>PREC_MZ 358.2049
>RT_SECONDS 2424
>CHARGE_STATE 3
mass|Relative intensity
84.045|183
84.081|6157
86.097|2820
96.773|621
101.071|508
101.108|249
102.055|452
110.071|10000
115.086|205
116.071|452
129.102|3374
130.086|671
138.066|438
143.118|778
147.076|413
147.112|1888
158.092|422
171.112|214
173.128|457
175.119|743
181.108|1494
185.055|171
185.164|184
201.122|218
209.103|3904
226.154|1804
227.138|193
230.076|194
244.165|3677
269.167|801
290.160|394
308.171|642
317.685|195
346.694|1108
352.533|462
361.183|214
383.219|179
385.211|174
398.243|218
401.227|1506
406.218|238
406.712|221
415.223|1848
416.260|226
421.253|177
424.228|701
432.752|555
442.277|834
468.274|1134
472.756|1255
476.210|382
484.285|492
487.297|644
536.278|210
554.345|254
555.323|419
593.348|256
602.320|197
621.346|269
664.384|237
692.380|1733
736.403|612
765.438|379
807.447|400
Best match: HAVIDRHPK
Estimated probability: 99%
Alternatives: -
Formula: C47H77N17O12 | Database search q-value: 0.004
Annotation:
110.071,H immonium
84.081,K-NH3 immonium
209.103,b2
244.165,y2
129.102,y1-H2O
86.097,L/I immonium
147.112,y1
415.223,b7^2+
226.154,y2-H2O
692.380,b6
181.108,a2
468.274,y8^2+
346.694,b6^2+
269.167,y4^2+
143.118,internal AV-CO
130.086,y1-NH3
308.171,b3
432.752,y7^2+
484.285,internal VIDR
352.533,p-NH3^3+
290.160,b3-H2O
765.438,y6
101.108,K immonium
406.218,b7-H2O^2+
664.384,a6
406.712,b7-NH3^2+
171.112,internal AV
536.278,b5
227.138,y2-NH3
383.219,y6^2+
421.253,b4

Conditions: Sample details: organism: Synechococcus; treatment: cyanophage infection. Proteolysis was carried out with trypsin. Fragmentation: HCD; instrument: Q Exactive.